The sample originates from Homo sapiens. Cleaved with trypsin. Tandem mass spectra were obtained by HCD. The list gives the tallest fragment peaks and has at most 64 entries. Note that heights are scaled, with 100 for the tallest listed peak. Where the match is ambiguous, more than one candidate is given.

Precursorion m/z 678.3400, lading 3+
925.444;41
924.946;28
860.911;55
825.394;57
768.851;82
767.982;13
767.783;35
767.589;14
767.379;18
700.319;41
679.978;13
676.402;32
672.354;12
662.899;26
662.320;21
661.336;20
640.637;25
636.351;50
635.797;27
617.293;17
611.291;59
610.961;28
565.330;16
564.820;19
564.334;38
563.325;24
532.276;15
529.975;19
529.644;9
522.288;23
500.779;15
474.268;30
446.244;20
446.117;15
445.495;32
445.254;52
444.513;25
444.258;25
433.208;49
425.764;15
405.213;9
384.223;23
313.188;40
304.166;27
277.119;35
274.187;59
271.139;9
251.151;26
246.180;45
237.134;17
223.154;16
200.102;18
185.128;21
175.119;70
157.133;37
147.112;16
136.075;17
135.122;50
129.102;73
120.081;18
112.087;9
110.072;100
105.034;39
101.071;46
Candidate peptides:
* LAQALHEMREQHDAQ[Deamidated]VR, probability 95%
Modifications: deamidation on Q15
Calculated mass: 2031.9909 Da
Share of listed intensity explained: 41%
From protein: Lamin-B1 (LMNB1, P20700)
Residues: 242-258
Precursor neutral mass: 2031.998 Da
Order taken from the database: M8-D13, A14-Q15
Ions assigned: 175.119 y1+, 274.187 y2+, 474.268 y4+, 635.797 y10++, 700.319 y11++, 768.851 y12++, 825.394 y13++, 860.911 y14++, 924.946 y15++, 640.637 y16+++, 185.128 b2+, 313.188 b3+, 384.223 b4+, 157.133 a2+, 271.139 AQA internal, 101.071 Q immonium, 110.072 H immonium, 112.087 R-NH3 immonium, 925.444 y15++ iso1